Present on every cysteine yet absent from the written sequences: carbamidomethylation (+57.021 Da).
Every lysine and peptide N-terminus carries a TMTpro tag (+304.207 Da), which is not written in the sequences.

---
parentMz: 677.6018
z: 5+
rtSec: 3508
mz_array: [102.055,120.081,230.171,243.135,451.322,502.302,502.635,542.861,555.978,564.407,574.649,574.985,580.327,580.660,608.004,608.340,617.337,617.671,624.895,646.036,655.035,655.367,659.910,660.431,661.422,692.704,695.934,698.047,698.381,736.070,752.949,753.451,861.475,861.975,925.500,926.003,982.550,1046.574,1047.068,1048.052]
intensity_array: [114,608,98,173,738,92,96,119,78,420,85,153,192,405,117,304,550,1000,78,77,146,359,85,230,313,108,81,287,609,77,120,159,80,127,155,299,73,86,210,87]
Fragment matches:
- y1 +K, 451.322
- y2 +L, 564.407
- b4²⁺, 542.861
- b6²⁺ +YA, 659.910
- b8²⁺ +AD, 752.949
- b8³⁺, 502.302
- b10²⁺ +CG, 861.475
- b10³⁺, 574.649
- b11²⁺ +Q, 925.500
- b11³⁺, 617.337
- b12³⁺ +L, 655.035
- b13²⁺ +E, 1046.574
- b13³⁺, 698.047
- imm E, 102.055
- imm F, 120.081
- b8³⁺ M+1, 502.635
- b10³⁺ M+1, 574.985
- b11³⁺ M+1, 617.671
- b13³⁺ M+1, 698.381
- b8²⁺ M+1, 753.451
- b10²⁺ M+1, 861.975
- b11²⁺ M+1, 926.003
- b13²⁺ M+1, 1047.068
Plausible peptides:
- KPLHYAADCGQLEILEFLLLK (confidence 0.90)
Formula: C139[13C]21H258N30[15N]6O40S
Error: +6.4 ppm
Backbone bonds with an ion: 9 of 20
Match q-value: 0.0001
Protein: Myotrophin (Mtpn, P62774)
Precursor neutral mass: 3382.973 Da
Order not fixed by the main ion series: K1-H4, Y5-A6, A7-D8, C9-G10, I14-L19

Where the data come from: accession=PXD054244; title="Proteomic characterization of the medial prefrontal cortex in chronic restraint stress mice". The biological source of the sample is Mus musculus. Sample details: material: medial prefrontal cortex. Enzyme used for proteolysis: trypsin. Data acquired on Orbitrap Fusion Lumos.